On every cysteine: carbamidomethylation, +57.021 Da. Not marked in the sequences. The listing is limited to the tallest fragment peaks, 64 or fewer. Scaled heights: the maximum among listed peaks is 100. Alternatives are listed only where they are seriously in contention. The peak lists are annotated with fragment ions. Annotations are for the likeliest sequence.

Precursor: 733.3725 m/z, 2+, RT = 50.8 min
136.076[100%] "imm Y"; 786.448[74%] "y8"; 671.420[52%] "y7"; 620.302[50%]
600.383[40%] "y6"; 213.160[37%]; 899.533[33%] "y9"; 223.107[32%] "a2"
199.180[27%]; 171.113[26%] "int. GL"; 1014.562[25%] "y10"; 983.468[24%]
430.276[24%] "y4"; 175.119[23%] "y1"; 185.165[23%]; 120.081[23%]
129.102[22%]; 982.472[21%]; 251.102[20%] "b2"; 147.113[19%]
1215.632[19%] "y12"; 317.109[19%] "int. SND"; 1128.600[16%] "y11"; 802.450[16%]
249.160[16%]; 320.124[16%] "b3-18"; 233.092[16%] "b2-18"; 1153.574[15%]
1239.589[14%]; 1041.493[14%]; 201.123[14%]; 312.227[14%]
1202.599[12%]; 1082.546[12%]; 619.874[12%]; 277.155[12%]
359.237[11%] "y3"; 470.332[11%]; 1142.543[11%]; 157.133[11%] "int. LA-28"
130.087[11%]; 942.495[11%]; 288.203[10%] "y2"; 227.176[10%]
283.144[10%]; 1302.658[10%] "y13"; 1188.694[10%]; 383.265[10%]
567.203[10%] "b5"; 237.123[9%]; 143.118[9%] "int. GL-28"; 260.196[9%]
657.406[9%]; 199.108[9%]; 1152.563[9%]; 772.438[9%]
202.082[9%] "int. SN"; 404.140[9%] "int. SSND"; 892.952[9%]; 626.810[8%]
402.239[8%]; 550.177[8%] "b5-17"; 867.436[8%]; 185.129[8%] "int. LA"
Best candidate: YSSNDLDAGLAALR - 0.90
Modified residues: none; Theoretical neutral mass: 1464.7209 Da; Intensity explained: 53%; Cleavages seen: 12 of 13; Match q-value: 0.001; From protein: N-acetylneuraminate lyase (PSYICH_LOCUS182, A0A9P0CFJ9); Organism: Psylliodes chrysocephalus; Neutral mass: 1464.730 Da

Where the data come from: The sample is from Psylliodes chrysocephalus. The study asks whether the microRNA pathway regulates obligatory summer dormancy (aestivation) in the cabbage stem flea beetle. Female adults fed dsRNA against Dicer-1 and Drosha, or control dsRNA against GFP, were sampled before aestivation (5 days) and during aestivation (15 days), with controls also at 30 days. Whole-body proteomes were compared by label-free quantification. The peptides come from proteins digested with trypsin. For these measurements the instrument was Q Exactive and fragmentation was done by HCD.